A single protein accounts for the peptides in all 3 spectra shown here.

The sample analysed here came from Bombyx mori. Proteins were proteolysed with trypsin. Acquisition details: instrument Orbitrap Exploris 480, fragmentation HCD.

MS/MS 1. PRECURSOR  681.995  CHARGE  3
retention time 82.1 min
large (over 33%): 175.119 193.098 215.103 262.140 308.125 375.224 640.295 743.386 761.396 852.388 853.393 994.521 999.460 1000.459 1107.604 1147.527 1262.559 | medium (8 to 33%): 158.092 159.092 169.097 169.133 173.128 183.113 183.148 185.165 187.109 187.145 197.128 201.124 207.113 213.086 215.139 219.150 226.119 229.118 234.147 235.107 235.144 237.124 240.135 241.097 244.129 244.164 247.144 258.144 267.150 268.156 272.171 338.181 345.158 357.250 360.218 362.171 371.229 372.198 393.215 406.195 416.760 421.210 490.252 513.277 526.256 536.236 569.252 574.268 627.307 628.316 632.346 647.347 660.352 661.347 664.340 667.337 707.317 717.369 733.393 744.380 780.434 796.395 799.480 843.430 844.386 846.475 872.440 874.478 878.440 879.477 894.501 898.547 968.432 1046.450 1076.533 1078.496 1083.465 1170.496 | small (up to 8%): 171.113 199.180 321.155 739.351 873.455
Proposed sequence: RDGLAFTLSDN[Deamidated]GGVAYGDSK, 0.99
Peak annotations: 853.393 y9 | 761.396 b7 | 640.295 y6 | 743.386 b7-H2O | 660.352 b6 | 513.277 b5 | 406.195 y4 | 234.147 y2 | 968.432 y10 | 372.198 b7-H2O²⁺ | 569.252 y5 | 1170.496 y12 | 874.478 b8 | 796.395 y8 | 744.380 b7-NH3 | 1083.465 y11 | 1076.533 b10 | 739.351 y7

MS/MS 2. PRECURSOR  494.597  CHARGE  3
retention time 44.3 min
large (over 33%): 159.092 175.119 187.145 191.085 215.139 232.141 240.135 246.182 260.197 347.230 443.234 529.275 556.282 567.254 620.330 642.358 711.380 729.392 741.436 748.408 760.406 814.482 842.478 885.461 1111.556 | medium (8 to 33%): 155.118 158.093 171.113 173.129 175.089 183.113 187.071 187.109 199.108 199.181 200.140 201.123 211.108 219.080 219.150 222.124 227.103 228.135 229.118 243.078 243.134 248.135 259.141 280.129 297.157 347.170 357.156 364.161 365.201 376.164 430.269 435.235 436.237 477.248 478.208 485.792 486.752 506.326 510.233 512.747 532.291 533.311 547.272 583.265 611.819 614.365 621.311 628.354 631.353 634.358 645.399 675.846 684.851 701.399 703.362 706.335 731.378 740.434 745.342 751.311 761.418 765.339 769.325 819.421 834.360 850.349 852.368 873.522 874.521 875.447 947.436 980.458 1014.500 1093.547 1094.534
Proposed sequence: IEKPEHNTWSIK, 0.99
Peak annotations: 556.282 y9²⁺ | 215.139 a2 | 1111.556 y9 | 260.197 y2 | 347.230 y3 | 620.330 y10²⁺ | 885.461 y7 | 159.092 immonium W | 443.234 y7²⁺ | 243.134 b2 | 1014.500 y8 | 675.846 y11-H2O²⁺ | 634.358 y5 | 533.311 y4 | 547.272 y9-H2O²⁺ | 684.851 y11²⁺ | 1093.547 y9-H2O | 364.161 int. PEH | 611.819 y10-NH3²⁺ | 478.208 int. PEHN | 1094.534 y9-NH3 | 731.378 y6-NH3

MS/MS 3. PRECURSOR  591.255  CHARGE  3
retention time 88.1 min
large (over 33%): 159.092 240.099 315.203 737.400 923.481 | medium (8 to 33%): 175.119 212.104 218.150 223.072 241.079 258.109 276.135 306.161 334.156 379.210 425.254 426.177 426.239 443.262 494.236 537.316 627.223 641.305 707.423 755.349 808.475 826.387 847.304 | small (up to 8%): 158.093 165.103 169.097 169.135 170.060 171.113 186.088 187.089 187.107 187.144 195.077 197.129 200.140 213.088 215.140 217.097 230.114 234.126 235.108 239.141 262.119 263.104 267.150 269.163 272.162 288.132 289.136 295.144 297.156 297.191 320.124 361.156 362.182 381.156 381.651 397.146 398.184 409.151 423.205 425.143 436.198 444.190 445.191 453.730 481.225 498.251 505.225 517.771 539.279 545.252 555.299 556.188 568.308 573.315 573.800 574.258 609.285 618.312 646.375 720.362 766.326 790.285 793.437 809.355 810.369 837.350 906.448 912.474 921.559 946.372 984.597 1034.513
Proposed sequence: N[Deamidated]GDHMAYGVANFDGFR, 0.98
Peak annotations: 847.304 b8 | 379.210 y3 | 755.349 y6 | 826.387 y7 | 175.119 y1 | 627.223 b6 | 641.305 y5 | 494.236 y4 | 809.355 y7-NH3 | 556.188 b5 | 946.372 b9 | 425.143 b4 | 790.285 b7 | 397.146 a4 | 158.093 y1-NH3 | 362.182 y3-NH3

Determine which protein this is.
Uncharacterized protein (101746510, A0A8R2DMK0).

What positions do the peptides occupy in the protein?
RDGLAFTLSDNGGVAYGDSK (113-132), NGDHMAYGVANFDGFR (174-189), IEKPEHNTWSIK (238-249).

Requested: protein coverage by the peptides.
covered=48; length=251 residues; coverage=19%